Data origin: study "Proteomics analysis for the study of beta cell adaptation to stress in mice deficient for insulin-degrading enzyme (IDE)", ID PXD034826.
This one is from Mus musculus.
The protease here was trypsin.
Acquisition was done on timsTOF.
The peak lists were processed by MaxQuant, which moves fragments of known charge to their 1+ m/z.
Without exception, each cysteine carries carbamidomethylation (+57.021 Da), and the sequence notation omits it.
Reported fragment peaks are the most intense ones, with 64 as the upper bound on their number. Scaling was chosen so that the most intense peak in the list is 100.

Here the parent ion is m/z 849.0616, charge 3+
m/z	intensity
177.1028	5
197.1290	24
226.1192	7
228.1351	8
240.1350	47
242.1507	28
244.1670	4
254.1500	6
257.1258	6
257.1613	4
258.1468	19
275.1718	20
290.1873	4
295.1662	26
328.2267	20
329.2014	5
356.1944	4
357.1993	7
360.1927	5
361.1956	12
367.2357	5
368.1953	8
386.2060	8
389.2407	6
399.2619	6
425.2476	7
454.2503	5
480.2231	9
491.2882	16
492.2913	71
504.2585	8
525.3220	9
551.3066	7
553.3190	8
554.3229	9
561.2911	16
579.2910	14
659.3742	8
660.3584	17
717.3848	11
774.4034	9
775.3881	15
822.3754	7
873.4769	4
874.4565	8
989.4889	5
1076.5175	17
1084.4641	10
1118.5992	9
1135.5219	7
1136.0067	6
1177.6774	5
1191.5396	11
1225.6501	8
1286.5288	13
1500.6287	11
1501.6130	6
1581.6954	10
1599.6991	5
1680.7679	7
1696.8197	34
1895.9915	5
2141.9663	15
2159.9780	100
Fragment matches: b3-18 = 240.14 | b3 = 258.15 | b4-18 = 368.20 | b4 = 386.21 | y3 = 389.24 | int HVNE = 480.22 | y5 = 561.29 | int PGTSHV = 579.29 | y6 = 660.36 | y7 = 775.39 | y8 = 874.46 | y9 = 989.49 | y10 = 1076.52 | b22(2+) = 1135.52 | y21-17(2+) = 1136.01 | y11 = 1191.54 | y14 = 1581.70 | y15 = 1680.77 | y20-18 = 2141.97 | y20 = 2159.98
Candidate: GSLQPGTSHVNEFDSDVDVGDLQ(deam)K (0.30); none of these (0.70)
Measured neutral mass: 2544.163 Da